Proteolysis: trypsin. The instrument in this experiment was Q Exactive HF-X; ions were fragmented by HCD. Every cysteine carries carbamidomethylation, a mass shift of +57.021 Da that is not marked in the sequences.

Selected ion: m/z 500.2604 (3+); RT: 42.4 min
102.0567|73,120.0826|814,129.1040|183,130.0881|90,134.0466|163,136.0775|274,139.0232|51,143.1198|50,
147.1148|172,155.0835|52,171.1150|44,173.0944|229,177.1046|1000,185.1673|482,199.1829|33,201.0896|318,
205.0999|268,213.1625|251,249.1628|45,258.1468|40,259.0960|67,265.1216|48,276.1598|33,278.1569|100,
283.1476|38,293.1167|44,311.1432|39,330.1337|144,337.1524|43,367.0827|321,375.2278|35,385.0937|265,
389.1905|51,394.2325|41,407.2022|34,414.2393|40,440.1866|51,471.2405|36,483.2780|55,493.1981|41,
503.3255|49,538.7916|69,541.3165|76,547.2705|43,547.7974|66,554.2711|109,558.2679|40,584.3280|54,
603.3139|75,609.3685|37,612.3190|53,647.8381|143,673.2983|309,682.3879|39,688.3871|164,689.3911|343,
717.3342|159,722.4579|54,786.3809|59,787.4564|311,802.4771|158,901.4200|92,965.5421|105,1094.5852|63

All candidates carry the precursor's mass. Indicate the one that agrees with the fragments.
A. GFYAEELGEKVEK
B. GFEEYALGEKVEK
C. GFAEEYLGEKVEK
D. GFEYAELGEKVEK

C

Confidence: high
Identified fragments:
102.0567,imm. E
120.0826,imm. F
129.1040,y1-H2O
130.0881,y1-NH3
136.0775,imm. Y
143.1198,int. LG-CO
147.1148,y1
171.1150,int. LG
173.0944,int. AE-CO
177.1046,a2
201.0896,int. AE
205.0999,b2
258.1468,y2-H2O
259.0960,int. EE
265.1216,int. EY-CO
276.1598,y2
293.1167,int. EY
330.1337,int. AEE
375.2278,y3
414.2393,int. GEKV
483.2780,y8^2+
493.1981,int. AEEY
503.3255,y4
538.7916,y9-H2O^2+
547.7974,y9^2+
603.3139,y10-H2O^2+
612.3190,y10^2+
647.8381,y11^2+
689.3911,y6
802.4771,y7
965.5421,y8
1094.5852,y9